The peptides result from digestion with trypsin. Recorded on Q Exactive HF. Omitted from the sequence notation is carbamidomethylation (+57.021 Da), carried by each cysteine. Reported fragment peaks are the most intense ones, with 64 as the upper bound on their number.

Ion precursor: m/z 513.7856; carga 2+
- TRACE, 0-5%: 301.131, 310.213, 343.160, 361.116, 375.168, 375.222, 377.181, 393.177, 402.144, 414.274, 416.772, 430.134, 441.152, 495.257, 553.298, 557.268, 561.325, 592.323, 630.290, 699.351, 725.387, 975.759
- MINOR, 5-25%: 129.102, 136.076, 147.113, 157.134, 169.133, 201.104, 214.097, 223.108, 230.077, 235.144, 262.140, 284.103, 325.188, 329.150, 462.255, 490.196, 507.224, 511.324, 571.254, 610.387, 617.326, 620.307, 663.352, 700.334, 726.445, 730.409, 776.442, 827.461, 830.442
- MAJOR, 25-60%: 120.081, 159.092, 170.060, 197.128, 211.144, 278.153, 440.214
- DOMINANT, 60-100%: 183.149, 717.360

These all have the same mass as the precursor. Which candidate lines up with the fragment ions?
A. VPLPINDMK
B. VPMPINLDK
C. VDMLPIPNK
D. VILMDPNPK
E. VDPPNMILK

A: VPLPINDMK. Matches among the b and y ions: 9 for A, 5 for B, 1 for C, 1 for D and 1 for E.

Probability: 0.99
Interpreted peaks:
- y6, 717.360
- int PIND, 440.214
- y2, 278.153
- b2, 197.128
- y4, 507.224
- a2, 169.133
- y1, 147.113
- y1-H2O, 129.102
- int PIN, 325.188
- y7, 830.442
- y5, 620.307
- int PINDM, 571.254
- y6-NH3, 700.334
- y4-NH3, 490.196
- y6-H2O, 699.351
- y3, 393.177
- int IND, 343.160
- int NDM, 361.116
- b3, 310.213
- y3-H2O, 375.168